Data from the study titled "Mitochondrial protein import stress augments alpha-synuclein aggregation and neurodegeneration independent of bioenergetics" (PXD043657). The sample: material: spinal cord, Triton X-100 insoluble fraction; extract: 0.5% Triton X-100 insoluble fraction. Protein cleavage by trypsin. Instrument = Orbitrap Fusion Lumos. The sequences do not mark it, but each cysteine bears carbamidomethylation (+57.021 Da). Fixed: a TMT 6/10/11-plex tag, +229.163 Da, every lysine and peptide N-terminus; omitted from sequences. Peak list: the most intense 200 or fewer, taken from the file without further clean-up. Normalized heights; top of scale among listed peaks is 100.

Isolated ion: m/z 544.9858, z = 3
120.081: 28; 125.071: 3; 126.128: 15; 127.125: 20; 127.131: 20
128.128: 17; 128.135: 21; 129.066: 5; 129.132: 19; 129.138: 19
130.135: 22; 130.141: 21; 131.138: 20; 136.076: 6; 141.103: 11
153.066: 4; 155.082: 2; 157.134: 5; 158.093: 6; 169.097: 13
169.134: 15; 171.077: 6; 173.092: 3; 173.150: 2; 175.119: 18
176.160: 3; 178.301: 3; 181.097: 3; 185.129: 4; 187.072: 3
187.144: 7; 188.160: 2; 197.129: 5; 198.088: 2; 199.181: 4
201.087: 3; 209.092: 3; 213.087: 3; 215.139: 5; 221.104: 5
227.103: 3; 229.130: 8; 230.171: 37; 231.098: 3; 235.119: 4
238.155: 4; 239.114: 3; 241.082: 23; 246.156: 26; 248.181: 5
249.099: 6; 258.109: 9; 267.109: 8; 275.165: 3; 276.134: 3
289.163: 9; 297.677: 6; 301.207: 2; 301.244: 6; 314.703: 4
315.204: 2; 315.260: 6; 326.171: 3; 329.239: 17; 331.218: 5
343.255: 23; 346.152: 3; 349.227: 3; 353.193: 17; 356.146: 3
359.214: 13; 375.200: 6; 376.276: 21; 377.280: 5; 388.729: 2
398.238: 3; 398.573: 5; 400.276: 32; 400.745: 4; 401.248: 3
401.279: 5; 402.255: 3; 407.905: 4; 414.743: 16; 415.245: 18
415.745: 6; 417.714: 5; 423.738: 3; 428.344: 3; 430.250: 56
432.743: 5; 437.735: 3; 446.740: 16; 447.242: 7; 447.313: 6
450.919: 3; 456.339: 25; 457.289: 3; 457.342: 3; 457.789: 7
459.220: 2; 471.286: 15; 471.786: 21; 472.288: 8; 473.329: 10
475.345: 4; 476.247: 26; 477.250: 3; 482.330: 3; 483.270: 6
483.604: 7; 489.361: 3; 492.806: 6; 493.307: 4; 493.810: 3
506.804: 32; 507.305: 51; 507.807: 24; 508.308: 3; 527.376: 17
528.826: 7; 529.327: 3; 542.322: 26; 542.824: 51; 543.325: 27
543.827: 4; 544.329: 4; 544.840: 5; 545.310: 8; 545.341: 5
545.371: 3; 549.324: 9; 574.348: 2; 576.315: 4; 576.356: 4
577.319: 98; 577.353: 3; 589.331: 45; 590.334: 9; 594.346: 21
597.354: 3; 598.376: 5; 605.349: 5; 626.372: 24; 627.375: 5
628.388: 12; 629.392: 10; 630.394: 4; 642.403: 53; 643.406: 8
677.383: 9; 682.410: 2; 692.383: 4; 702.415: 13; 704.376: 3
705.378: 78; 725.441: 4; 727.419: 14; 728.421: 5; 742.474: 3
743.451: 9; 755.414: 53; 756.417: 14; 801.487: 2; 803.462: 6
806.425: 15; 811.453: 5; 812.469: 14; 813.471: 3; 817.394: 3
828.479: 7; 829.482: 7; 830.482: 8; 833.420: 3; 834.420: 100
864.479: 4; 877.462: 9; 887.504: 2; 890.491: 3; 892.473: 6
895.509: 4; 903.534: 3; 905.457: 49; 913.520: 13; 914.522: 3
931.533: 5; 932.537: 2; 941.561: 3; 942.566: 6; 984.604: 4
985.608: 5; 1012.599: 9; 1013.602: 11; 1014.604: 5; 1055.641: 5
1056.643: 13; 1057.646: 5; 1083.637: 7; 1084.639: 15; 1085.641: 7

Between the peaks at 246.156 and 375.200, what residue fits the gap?
The difference is 129.044, which corresponds to glutamate (E), residue mass 129.043.

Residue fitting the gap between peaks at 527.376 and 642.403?
The peaks are 115.027 apart, matching aspartate (D) with residue mass 115.027.

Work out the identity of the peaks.
642.403 → b4
589.331 → y5
230.171 → tag ion
476.247 → y4
246.156 → y2
456.339 → b2
343.255 → b1
130.135 → reporter ion
128.135 → reporter ion
130.141 → reporter ion
127.125 → reporter ion
127.131 → reporter ion
131.138 → reporter ion
129.132 → reporter ion
129.138 → reporter ion
175.119 → y1
527.376 → b3
128.128 → reporter ion
126.128 → reporter ion
812.469 → b6-H2O
913.520 → b7-H2O
702.415 → y6
590.334 → y5 isotope
743.451 → b5
830.482 → b6
643.406 → b4 isotope
229.130 → y2-NH3
375.200 → y3
315.260 → a1
158.093 → y1-NH3
803.462 → y7
931.533 → b7
725.441 → b5-H2O
890.491 → y8
457.342 → b2 isotope
914.522 → b7-H2O isotope
813.471 → b6-H2O isotope
477.250 → y4 isotope
428.344 → a2
903.534 → a7
932.537 → b7 isotope
459.220 → y4-NH3

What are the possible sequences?
LIADTSTIITEAR
Chance of being right: 99%